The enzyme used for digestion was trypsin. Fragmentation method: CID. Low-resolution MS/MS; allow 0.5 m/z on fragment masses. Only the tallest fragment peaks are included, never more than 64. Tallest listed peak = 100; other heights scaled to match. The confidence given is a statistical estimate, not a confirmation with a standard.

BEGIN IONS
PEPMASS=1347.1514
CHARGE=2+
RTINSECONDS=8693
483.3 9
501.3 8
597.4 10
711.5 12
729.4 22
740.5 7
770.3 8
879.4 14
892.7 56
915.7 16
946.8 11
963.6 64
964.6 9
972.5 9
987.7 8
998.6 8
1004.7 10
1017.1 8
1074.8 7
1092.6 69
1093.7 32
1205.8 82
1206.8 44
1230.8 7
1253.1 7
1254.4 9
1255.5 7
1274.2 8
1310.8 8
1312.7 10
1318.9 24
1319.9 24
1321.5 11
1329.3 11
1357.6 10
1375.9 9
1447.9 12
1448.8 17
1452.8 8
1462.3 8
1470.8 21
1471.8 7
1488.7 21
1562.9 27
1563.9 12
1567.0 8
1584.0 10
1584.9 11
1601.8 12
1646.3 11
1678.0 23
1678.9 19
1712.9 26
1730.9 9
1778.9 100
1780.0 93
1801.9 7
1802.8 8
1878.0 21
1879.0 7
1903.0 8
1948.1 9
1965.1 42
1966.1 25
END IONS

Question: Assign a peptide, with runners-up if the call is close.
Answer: ESNGLIDSVTDDEILEAYQLMTTK(+8) (confidence 99%)

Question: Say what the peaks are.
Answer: [(892.7, "y7"), (963.6, "y8 +A"), (1092.6, "y9 +E"), (1205.8, "y10 +L"), (1318.9, "y11 +I"), (1447.9, "y12 +E"), (1562.9, "y13 +D"), (1678.0, "y14 +D"), (1778.9, "y15 +T"), (1878.0, "y16 +V"), (1965.1, "y17 +S"), (501.3, "b5"), (915.7, "b9"), (1488.7, "b14"), (1601.8, "b15 +L"), (1730.9, "b16 +E"), (1801.9, "b17 +A"), (1074.8, "y9-H2O"), (483.3, "b5-H2O"), (597.4, "b6-NH3"), (998.6, "b10-H2O"), (1357.6, "b13-H2O"), (1470.8, "b14-H2O"), (1712.9, "b16-H2O"), (711.5, "y6-H2O or b7-H2O"), (729.4, "b7 or y6"), (1948.1, "y17-NH3 or b18-NH3"), (964.6, "y8 M+1"), (1093.7, "y9 M+1"), (1206.8, "y10 M+1"), (1319.9, "y11 M+1"), (1563.9, "y13 M+1"), (1678.9, "y14 M+1"), (1780.0, "y15 M+1"), (1802.8, "b17 M+1"), (1879.0, "y16 M+1"), (1966.1, "y17 M+1")]

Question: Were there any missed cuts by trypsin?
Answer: There are none.

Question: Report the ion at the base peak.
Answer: mz=1778.9; ion=y15; description=the last 15 residues (TDDEILEAYQLMTTK), charge 1+